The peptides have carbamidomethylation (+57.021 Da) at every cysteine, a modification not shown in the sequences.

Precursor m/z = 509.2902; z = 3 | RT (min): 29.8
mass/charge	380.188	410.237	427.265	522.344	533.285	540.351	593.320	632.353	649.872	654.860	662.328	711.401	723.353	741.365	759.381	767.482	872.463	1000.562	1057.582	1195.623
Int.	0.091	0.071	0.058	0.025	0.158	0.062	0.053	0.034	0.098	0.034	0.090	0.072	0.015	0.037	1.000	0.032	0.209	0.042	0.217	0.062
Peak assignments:
533.29  y5
662.33  y6
759.38  y7
872.46  y8
1000.56  y9
1057.58  y10
593.32  y11²⁺
649.87  y12²⁺
767.48  b7
741.37  y7-H2O
427.27  int(LQGK)
Call: NLLQGKIPEGFGPR
Assignment confidence: 99%
PTMs: none; Chemical formula: C69H112N20O19; Calculated monoisotopic mass: 1524.8413 Da; Precursor error: +4.9 ppm; Matched intensity: 81%; Bonds covered: 8 of 13; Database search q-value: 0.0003; Stretches of unproven order: N1-L2, G10-R14

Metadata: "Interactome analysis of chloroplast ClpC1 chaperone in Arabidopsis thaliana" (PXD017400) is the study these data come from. Sampled organism(s): Arabidopsis thaliana. Experimental condition: material: rosette leaf, StrepTactin affinity eluate. Peptides were produced with trypsin as the protease. Run on Q Exactive.